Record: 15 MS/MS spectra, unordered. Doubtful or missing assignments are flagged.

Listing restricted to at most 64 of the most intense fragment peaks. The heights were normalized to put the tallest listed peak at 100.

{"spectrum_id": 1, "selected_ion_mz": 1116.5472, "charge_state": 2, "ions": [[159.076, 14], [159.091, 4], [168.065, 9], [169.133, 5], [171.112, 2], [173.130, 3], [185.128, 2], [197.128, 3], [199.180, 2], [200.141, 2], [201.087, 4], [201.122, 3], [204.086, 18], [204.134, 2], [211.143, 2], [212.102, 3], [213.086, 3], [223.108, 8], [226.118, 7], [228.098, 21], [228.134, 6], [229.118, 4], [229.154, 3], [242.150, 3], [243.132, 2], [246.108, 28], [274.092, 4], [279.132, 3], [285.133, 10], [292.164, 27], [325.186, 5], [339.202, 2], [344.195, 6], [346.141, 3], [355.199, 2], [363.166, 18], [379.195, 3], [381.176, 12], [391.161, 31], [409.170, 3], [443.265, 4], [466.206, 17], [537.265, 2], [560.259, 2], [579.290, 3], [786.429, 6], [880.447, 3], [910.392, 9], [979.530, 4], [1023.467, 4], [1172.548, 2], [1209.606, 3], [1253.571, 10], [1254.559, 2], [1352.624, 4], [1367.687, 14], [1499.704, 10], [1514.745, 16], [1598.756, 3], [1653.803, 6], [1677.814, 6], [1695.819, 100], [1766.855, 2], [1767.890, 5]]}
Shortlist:
* SASYKPVFVTEITDDLHFY: 99%
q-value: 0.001; Residues the ladder does not order: S1-A2, T10-E11, T13-D15, H17-Y19
Identified fragments: [(159.076, "b2"), (169.133, "int(PV-CO)"), (173.130, "int(VT-CO)"), (197.128, "int(PV)"), (201.122, "int(VT)"), (228.098, "b3-H2O"), (229.118, "int(DL)"), (243.132, "int(EI)"), (246.108, "b3"), (285.133, "int(HF)"), (292.164, "int(YK)"), (344.195, "int(PVF)"), (379.195, "int(SYK)"), (381.176, "a4"), (391.161, "b4-H2O"), (409.170, "b4"), (443.265, "int(PVFV)"), (466.206, "y3"), (537.265, "b5"), (579.290, "y4"), (880.447, "b8"), (910.392, "y7"), (979.530, "b9"), (1023.467, "y8"), (1209.606, "b11"), (1253.571, "y10"), (1352.624, "y11"), (1499.704, "y12"), (1598.756, "y13"), (1653.803, "b15"), (1677.814, "y14-H2O"), (1695.819, "y14"), (1766.855, "b16")]

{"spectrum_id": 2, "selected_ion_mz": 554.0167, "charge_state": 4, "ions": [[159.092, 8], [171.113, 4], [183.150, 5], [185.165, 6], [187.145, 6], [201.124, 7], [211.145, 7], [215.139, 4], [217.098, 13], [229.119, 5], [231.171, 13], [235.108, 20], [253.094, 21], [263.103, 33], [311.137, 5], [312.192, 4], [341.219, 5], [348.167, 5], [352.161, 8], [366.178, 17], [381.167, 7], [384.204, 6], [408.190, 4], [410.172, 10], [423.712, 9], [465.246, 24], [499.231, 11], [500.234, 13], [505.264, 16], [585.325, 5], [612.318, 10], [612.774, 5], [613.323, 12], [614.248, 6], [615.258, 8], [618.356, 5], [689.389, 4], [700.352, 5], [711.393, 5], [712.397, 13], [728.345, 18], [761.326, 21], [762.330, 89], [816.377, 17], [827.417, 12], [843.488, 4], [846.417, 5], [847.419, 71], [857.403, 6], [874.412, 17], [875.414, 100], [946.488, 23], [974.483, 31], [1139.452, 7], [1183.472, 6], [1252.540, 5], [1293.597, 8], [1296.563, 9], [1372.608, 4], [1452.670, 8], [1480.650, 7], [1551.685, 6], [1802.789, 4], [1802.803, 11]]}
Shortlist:
* TPLVPGFEC[Carbamidomethyl]SGIVEALGDSVK with a calcium ion in place of two protons (+37.947 Da) (unlocalised): 40%
* none of these: 60%
Identified fragments: [(171.113, "a2"), (312.192, "b3"), (505.264, "y5"), (618.356, "y6"), (689.389, "y7"), (712.397, "b7"), (1183.472, "b11"), (1296.563, "b12"), (1802.789, "y17")]

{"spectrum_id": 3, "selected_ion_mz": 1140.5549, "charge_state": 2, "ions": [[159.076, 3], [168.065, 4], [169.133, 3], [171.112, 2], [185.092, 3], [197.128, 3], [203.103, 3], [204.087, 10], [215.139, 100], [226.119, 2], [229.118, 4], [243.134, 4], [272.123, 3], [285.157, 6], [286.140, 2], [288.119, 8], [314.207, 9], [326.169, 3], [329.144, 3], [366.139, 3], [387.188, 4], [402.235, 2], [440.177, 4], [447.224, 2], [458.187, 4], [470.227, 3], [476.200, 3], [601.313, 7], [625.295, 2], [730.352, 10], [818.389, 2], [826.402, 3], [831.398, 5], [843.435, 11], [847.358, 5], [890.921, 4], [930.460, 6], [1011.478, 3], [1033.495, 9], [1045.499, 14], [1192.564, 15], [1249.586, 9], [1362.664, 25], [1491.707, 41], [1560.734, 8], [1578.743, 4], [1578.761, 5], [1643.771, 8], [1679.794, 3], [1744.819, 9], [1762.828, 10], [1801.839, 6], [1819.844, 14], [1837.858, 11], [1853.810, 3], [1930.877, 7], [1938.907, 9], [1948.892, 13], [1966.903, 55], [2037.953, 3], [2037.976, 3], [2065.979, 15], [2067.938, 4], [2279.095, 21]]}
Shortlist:
* KTFSHELSDFGLESTTGEVPV: 99%
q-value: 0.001; Residues the ladder does not order: K1-H5, P20-V21
Identified fragments: [(159.076, "int(TG)"), (171.112, "int(GL)"), (185.092, "int(TT-H2O)"), (197.128, "y2-H2O"), (203.103, "int(TT)"), (215.139, "y2"), (229.118, "int(EV)"), (243.134, "int(EL)"), (286.140, "int(GEV)"), (288.119, "int(TGE)"), (314.207, "y3"), (326.169, "int(EVP)"), (387.188, "int(GLES)"), (447.224, "b4-NH3"), (601.313, "b5"), (625.295, "b11²⁺"), (730.352, "b6"), (826.402, "b7-NH3"), (831.398, "b15-H2O²⁺"), (843.435, "b7"), (890.921, "b16²⁺"), (930.460, "b8"), (1033.495, "b19²⁺"), (1045.499, "b9"), (1192.564, "b10"), (1249.586, "b11"), (1362.664, "b12"), (1491.707, "b13"), (1560.734, "b14-H2O"), (1578.743, "b14"), (1679.794, "b15"), (1762.828, "b16-H2O"), (1819.844, "b17-H2O"), (1837.858, "b17"), (1938.907, "a18"), (1948.892, "b18-H2O"), (1966.903, "b18"), (2037.976, "a19"), (2065.979, "b19")]

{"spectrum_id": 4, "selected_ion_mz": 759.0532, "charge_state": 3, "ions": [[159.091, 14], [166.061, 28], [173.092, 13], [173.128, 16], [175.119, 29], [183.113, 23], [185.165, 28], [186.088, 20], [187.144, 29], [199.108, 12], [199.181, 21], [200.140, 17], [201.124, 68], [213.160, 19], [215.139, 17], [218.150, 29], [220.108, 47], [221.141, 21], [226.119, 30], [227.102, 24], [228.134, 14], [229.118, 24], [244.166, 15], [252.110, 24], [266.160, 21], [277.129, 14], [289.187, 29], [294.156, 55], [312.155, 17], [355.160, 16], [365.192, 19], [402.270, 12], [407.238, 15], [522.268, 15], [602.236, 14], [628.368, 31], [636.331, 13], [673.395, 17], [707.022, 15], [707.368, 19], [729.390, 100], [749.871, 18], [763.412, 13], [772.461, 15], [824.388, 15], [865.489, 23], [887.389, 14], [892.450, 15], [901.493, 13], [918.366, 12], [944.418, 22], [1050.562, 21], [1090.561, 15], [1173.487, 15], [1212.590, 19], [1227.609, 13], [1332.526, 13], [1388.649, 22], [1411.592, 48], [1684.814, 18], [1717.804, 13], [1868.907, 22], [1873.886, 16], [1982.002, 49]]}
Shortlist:
* [Carbamidomethyl]-VHLDIQVGEHANNYPEIAAK: 55%
* VH[Carbamidomethyl]LDIQVGEHANNYPEIAAK: 15%
* none of these: 30%
The site of the modification is ambiguous.
Identified fragments, assuming the first: [(200.140, "y2-H2O"), (201.124, "y2-NH3"), (218.150, "y2"), (266.160, "y5²⁺"), (289.187, "y3"), (294.156, "b2"), (402.270, "y4"), (407.238, "b3"), (522.268, "b4"), (628.368, "y6"), (707.022, "y19³⁺"), (763.412, "b6"), (824.388, "b14²⁺"), (901.493, "b8-H2O"), (1090.561, "y10"), (1227.609, "y11"), (1868.907, "y17"), (1873.886, "b16"), (1982.002, "y18")]

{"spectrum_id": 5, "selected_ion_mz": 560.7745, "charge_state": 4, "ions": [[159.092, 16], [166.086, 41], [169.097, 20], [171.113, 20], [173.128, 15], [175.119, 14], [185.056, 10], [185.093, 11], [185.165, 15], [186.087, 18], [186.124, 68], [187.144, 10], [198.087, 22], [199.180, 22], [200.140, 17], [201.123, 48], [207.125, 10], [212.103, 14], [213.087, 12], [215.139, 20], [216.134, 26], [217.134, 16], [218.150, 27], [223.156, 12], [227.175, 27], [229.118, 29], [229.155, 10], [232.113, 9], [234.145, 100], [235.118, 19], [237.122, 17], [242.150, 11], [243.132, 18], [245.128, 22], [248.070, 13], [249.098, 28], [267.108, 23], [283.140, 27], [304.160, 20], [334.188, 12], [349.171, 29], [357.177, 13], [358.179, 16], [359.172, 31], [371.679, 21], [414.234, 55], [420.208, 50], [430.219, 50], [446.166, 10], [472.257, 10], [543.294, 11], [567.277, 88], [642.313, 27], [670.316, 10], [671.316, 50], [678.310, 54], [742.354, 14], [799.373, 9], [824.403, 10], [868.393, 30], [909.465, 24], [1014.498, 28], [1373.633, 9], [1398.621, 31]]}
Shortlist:
* NVEHLSASC[Carbamidomethyl]PHVTLQFADSK: 90%
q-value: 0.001; Residues the ladder does not order: N1-V12, T13-Q15, S19-K20
Identified fragments: [(166.086, "y3-H2O²⁺"), (186.124, "a2"), (216.134, "y2-H2O"), (234.145, "y2"), (334.188, "int(PHV)"), (349.171, "y3"), (420.208, "y4"), (567.277, "y5"), (678.310, "y6-NH3"), (909.465, "y8")]

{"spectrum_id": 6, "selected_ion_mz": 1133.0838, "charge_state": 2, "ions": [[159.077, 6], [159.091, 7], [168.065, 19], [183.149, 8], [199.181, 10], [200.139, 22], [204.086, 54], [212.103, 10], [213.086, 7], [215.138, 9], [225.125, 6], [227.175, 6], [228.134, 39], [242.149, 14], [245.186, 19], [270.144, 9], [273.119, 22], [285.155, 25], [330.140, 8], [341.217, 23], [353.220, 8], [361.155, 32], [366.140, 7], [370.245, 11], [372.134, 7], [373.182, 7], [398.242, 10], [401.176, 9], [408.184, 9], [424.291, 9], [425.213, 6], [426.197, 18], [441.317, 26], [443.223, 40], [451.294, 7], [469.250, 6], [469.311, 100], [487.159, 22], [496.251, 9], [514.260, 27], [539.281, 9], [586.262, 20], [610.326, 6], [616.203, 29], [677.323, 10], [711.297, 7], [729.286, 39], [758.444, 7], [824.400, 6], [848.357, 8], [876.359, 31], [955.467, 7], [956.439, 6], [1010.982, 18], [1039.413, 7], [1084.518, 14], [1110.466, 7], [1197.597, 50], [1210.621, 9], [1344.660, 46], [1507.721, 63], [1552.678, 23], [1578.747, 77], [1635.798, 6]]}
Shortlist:
* KIQVPNC[Carbamidomethyl]DEIFYAGTGNLLL: 99%
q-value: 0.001; Residues the ladder does not order: K1-Q3, P5-D8, T15-L18
Identified fragments: [(227.175, "y2-H2O"), (245.186, "y2"), (273.119, "int(TGN)"), (285.155, "int(GNL)"), (330.140, "int(GTGN)"), (341.217, "int(IQV)"), (353.220, "b3-NH3"), (370.245, "b3"), (372.134, "int(PNC[Carbamidomethyl])"), (398.242, "int(GNLL)"), (441.317, "a4"), (469.311, "b4"), (487.159, "int(PNC[Carbamidomethyl]D)"), (616.203, "int(PNC[Carbamidomethyl]DE)"), (729.286, "int(PNC[Carbamidomethyl]DEI)"), (758.444, "y8"), (955.467, "b8"), (1010.982, "b18²⁺"), (1084.518, "b9"), (1197.597, "b10"), (1344.660, "b11"), (1507.721, "b12"), (1578.747, "b13"), (1635.798, "b14")]

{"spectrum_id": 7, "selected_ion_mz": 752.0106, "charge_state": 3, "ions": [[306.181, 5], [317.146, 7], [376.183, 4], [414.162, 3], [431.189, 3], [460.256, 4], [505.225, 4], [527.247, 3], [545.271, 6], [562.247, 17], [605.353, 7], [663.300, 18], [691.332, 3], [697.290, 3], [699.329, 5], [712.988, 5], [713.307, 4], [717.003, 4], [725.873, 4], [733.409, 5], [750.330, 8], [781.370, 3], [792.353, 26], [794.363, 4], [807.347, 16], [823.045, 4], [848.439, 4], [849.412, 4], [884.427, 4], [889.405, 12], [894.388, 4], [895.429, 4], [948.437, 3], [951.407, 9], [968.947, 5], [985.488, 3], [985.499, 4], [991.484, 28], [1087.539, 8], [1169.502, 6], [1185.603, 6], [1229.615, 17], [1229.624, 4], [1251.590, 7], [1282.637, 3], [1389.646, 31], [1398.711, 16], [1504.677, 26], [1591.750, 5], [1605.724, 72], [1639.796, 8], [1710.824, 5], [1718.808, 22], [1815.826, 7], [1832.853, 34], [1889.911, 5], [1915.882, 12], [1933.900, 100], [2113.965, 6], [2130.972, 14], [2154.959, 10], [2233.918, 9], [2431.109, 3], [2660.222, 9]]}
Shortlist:
* DYVVEGEPYAGYDRHNAEVA: 20%
* TRDETFYSTERYDITNDK: 10%
* none of these: 70%
Different peptides fit this precursor.
Identified fragments, assuming the first: [(663.300, "b6"), (792.353, "b7"), (889.405, "b8")]

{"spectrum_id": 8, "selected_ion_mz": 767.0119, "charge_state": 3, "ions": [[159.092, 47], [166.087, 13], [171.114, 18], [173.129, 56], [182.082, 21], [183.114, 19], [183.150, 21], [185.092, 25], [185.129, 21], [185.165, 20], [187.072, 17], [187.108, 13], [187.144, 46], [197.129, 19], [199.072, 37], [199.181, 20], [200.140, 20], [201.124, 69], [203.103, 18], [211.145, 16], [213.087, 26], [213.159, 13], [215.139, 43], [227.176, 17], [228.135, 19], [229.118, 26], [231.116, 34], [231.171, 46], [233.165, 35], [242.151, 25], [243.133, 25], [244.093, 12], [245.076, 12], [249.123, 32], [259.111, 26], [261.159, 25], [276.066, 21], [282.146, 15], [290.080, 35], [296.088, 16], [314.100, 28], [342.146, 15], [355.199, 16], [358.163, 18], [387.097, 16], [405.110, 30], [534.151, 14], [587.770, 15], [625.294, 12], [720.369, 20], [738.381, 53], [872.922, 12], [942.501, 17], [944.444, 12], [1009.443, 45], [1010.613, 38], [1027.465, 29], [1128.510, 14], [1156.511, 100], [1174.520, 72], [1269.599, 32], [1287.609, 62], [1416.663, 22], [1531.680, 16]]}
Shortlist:
* ETGLSHLC[Carbamidomethyl]EFIEDC[Carbamidomethyl]EFTVL: 90%
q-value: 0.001; Residues the ladder does not order: E1-H6, C8-E9, C14-T17, V18-L19
Identified fragments: [(203.103, "a2"), (213.087, "b2-H2O"), (213.159, "y2-H2O"), (231.171, "y2"), (358.163, "int(IED)"), (387.097, "int(EDC[Carbamidomethyl]-H2O)"), (405.110, "int(EDC[Carbamidomethyl])"), (534.151, "int(EDC[Carbamidomethyl]E)"), (587.770, "b10²⁺"), (625.294, "b6"), (720.369, "b7-H2O"), (738.381, "b7"), (1009.443, "b9-H2O"), (1027.465, "b9"), (1156.511, "b10-H2O"), (1174.520, "b10"), (1269.599, "b11-H2O"), (1287.609, "b11"), (1416.663, "b12"), (1531.680, "b13")]

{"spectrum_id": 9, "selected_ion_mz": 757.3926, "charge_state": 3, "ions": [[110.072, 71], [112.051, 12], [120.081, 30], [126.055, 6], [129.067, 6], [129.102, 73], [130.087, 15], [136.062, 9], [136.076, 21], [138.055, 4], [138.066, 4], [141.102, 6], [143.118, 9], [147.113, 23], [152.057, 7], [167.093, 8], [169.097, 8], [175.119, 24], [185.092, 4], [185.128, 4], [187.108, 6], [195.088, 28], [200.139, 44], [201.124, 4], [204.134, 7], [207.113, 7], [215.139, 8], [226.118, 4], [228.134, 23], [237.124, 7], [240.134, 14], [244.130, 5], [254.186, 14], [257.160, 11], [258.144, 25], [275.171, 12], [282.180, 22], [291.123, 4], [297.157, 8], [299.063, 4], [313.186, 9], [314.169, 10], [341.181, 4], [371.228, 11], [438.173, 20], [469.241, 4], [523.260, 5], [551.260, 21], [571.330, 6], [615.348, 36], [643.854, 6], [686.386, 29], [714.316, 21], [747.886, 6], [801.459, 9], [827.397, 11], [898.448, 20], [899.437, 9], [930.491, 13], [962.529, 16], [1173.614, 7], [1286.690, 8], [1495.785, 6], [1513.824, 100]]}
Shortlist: no confident match

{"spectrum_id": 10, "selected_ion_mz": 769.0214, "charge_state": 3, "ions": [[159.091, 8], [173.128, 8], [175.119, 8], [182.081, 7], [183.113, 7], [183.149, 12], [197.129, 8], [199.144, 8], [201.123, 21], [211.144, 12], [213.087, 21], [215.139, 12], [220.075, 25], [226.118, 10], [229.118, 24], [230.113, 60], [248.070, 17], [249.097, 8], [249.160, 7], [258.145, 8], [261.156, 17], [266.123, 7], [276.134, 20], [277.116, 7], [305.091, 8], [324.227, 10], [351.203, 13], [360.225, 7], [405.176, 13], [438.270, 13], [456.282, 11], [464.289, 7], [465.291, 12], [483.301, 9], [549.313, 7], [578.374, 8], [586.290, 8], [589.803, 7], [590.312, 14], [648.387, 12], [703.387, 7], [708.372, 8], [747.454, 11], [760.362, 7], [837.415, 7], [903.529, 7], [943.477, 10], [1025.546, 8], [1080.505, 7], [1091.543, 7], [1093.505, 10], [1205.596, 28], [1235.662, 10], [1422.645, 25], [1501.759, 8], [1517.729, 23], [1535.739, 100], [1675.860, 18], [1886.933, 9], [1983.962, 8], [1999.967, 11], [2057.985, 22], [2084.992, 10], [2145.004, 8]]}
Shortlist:
* C[Carbamidomethyl]SGN[Deamidated]GGGDVHQGFQSLLTEVNK: 75%
* C[Carbamidomethyl]SGNGGGDVHQ[Deamidated]GFQSLLTEVNK: 15%
* none of these: 10%
The site of the modification is ambiguous.
Identified fragments, assuming the first: [(220.075, "a2"), (248.070, "b2"), (261.156, "y2"), (305.091, "b3"), (360.225, "y3"), (590.312, "y5"), (703.387, "y6"), (903.529, "y8"), (943.477, "y18²⁺"), (1235.662, "y11"), (1983.962, "y19-NH3"), (2057.985, "y20"), (2145.004, "y21")]

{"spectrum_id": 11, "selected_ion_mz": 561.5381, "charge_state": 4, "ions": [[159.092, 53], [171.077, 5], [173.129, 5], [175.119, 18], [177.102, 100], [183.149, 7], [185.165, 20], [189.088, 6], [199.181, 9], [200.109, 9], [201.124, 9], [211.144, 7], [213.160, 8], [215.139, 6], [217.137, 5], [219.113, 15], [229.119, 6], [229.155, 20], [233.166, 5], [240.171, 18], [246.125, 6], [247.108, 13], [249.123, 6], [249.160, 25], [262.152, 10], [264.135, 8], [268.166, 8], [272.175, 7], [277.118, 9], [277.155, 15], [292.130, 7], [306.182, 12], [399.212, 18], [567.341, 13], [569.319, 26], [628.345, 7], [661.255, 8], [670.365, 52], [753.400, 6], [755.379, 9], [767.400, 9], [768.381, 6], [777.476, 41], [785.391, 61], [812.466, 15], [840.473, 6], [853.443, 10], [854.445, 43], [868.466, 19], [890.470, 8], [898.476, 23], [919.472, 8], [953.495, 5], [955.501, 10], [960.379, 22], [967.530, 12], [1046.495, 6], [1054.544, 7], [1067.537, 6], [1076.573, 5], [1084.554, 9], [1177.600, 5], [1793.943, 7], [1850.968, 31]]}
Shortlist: none found

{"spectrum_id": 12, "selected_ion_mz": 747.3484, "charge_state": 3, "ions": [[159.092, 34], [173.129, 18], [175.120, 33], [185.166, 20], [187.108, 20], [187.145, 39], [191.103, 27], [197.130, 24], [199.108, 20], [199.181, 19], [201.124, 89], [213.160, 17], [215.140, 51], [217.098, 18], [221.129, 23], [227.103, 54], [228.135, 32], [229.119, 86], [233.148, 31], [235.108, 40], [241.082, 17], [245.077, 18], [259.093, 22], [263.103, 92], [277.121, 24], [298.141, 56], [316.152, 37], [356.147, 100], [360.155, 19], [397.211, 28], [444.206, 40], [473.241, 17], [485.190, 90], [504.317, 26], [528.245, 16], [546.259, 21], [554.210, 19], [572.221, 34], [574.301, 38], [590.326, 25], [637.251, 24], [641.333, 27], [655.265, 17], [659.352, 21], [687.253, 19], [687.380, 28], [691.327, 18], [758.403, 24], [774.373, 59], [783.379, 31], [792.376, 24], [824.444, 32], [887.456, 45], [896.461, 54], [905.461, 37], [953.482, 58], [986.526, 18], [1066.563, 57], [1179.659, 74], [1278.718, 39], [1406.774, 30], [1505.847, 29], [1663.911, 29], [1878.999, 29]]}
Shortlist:
* VESVFETLVEDSPEEESTLT: 90%
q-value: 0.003; Residues the ladder does not order: V1-E2, V4-E6, V9-T18, L19-T20
Identified fragments: [(201.124, "a2"), (215.140, "y2-H2O"), (229.119, "b2"), (233.148, "y2"), (298.141, "b3-H2O"), (316.152, "b3"), (356.147, "int(PEE)"), (397.211, "b4-H2O"), (485.190, "int(PEEE)"), (572.221, "int(PEEES)"), (691.327, "b6"), (774.373, "b7-H2O"), (792.376, "b7"), (887.456, "b8-H2O"), (905.461, "b8"), (986.526, "b9-H2O")]

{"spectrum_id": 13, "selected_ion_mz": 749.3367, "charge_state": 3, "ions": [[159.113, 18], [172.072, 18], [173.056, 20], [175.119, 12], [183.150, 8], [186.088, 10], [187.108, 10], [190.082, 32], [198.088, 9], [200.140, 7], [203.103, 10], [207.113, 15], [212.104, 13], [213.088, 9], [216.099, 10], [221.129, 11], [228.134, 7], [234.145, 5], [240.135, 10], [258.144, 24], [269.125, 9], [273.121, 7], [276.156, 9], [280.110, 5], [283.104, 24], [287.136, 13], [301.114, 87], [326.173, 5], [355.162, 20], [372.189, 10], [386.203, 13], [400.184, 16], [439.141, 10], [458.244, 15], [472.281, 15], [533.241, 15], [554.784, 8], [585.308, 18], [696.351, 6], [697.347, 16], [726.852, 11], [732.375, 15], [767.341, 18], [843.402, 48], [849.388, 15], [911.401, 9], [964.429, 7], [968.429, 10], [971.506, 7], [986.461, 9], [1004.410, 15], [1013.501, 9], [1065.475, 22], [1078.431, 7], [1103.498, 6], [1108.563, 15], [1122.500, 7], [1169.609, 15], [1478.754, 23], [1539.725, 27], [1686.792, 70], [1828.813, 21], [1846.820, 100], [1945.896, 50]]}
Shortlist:
* N[Deamidated]GQVC[Carbamidomethyl]FSTQDHKPC[Carbamidomethyl]NPVEK: 75%
* NGQ[Deamidated]VC[Carbamidomethyl]FSTQDHKPC[Carbamidomethyl]NPVEK: 20%
The site of the modification is ambiguous.
Identified fragments, assuming the first: [(173.056, "b2"), (186.088, "int(GQ)"), (200.140, "int(QV-CO)"), (212.104, "int(NP)"), (228.134, "int(QV)"), (258.144, "y2-H2O"), (273.121, "a3"), (276.156, "y2"), (283.104, "b3-H2O"), (301.114, "b3"), (326.173, "int(PVE)"), (372.189, "a4"), (400.184, "b4"), (472.281, "y4"), (554.784, "y9²⁺"), (726.852, "y12²⁺"), (843.402, "y7"), (971.506, "y8"), (1108.563, "y9"), (1539.725, "y13"), (1686.792, "y14"), (1828.813, "y15-H2O"), (1846.820, "y15"), (1945.896, "y16")]

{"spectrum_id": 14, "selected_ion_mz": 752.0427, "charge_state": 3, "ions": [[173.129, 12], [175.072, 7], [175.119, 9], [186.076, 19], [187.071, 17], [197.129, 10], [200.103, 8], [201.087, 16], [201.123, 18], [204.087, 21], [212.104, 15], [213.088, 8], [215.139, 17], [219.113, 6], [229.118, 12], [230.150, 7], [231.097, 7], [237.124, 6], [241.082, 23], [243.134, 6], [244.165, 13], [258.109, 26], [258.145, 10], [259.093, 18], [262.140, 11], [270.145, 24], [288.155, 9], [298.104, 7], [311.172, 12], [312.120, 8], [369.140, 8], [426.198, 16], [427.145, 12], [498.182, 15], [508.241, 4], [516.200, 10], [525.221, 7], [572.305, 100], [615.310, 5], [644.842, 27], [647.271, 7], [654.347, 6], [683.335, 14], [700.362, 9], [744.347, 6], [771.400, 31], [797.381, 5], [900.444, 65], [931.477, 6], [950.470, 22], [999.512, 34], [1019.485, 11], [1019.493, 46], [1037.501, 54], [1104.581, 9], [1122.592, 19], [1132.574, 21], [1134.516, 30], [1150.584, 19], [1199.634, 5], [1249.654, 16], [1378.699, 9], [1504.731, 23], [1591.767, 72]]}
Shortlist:
* SSLATM[Carbamidomethyl]AHAQSLVEAQPNVDK: 20%
* SSLATMAH[Carbamidomethyl]AQSLVEAQPNVDK: 15%
* none of these: 65%
The site of the modification is ambiguous.
Identified fragments, assuming the first: [(175.072, "b2"), (262.140, "y2"), (270.145, "b3-H2O"), (288.155, "b3"), (311.172, "int(PNV)"), (426.198, "int(EAQP)"), (572.305, "y5"), (683.335, "y6-NH3"), (700.362, "y6"), (771.400, "y7"), (900.444, "y8"), (999.512, "y9"), (1199.634, "y11")]

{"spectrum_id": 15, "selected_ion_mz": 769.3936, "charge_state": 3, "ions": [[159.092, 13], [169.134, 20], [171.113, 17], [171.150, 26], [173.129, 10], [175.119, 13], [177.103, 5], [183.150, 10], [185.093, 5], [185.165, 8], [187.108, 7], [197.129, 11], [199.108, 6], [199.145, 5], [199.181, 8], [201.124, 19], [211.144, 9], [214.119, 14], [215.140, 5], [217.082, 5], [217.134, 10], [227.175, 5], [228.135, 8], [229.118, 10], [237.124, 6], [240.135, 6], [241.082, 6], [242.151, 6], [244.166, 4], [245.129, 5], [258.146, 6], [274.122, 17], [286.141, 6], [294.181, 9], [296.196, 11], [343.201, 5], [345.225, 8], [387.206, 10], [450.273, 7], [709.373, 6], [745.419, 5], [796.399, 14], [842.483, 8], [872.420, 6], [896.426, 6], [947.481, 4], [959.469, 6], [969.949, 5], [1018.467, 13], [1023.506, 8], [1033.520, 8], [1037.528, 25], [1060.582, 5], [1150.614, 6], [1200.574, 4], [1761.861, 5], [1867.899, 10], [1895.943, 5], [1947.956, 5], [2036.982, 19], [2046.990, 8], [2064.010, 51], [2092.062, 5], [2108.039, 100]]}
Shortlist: unknown

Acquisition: Sample species: Mus musculus. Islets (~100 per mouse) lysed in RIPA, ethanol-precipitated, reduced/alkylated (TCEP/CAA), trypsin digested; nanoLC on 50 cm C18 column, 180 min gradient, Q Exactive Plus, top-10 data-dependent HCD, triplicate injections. Protease: trypsin. Fragments with a clear isotope pattern were recalculated as singly charged ions.